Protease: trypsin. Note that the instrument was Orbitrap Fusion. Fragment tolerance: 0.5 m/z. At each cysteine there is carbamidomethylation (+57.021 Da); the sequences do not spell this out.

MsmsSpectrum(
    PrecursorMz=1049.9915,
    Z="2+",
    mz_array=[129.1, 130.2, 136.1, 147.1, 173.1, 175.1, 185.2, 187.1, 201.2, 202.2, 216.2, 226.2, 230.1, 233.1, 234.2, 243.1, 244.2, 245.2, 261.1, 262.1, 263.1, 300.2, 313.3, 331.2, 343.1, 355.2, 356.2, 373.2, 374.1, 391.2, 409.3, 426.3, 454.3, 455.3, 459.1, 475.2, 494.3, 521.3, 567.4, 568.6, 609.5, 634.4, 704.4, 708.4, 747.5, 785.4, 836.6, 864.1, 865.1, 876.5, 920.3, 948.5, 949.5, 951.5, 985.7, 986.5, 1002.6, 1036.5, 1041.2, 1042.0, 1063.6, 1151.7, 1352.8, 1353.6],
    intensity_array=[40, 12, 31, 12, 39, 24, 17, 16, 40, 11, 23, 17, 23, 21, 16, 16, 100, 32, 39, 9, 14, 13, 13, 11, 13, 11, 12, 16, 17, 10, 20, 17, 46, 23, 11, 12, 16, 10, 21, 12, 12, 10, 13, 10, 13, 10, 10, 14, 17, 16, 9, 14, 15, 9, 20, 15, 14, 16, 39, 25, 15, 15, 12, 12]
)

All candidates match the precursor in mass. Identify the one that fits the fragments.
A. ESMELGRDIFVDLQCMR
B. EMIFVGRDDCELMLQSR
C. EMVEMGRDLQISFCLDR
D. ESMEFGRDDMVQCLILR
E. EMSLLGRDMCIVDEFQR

The answer is B. For the b and y ions, the match counts are 3 for A, 15 for B, 6 for C, 3 for D and 5 for E.

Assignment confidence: 99%
Assignments:
175.1	y1
634.4	y5
747.5	y6
876.5	y7
1036.5	y8
1151.7	y9
920.3	y15(2+)
985.7	y16(2+)
261.1	b2
374.1	b3
521.3	b4
948.5	b8
1063.6	b9
1352.8	b11
373.2	y3-17
243.1	b2-18
356.2	b3-18
233.1	a2
1041.2	prec-18(2+)
1353.6	b11 M+1